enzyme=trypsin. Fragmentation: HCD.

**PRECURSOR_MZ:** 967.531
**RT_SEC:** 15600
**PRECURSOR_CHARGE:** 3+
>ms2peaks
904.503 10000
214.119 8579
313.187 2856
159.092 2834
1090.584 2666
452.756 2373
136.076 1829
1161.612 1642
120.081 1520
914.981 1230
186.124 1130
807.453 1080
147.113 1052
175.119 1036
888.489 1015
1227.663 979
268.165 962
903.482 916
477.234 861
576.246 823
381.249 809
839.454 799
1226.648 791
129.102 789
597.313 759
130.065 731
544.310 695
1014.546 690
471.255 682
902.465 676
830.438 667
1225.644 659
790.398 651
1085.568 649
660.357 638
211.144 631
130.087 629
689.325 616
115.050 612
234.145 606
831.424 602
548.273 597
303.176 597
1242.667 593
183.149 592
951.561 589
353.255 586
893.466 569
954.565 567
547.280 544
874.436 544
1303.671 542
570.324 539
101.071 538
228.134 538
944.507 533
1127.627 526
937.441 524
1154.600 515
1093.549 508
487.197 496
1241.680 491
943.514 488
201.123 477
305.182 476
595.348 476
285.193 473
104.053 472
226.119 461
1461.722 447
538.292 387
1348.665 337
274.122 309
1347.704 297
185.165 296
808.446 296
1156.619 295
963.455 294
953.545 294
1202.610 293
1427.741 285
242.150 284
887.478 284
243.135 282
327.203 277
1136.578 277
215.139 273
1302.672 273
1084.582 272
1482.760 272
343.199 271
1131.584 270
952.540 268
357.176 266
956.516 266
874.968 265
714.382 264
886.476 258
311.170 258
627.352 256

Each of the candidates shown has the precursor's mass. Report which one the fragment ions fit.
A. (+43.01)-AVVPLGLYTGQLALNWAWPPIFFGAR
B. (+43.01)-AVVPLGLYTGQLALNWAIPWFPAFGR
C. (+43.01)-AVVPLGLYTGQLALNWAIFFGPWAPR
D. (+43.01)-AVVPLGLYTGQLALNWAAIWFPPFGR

A ((+43.01)-AVVPLGLYTGQLALNWAWPPIFFGAR). Totals of matched b and y ions: 14 for A, 9 for B, 10 for C and 9 for D.

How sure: 99%
Fragment assignments: 101.07 -> immonium Q; 115.05 -> b1; 120.08 -> immonium F; 136.08 -> immonium Y; 159.09 -> immonium W; 175.12 -> y1; 183.15 -> int PL-CO; 186.12 -> a2; 211.14 -> int PL; 214.12 -> b2; 228.13 -> int LN; 242.15 -> int QL; 268.17 -> int PLG; 285.19 -> a3; 303.18 -> y3; 313.19 -> b3; 381.25 -> int PLGL; 452.76 -> y8++; 544.31 -> int PLGLY; 597.31 -> y5; 807.45 -> y7; 887.48 -> y8-NH3; 904.50 -> y8; 1014.55 -> b10; 1090.58 -> y9; 1161.61 -> y10; 1347.70 -> y11; 1461.72 -> y12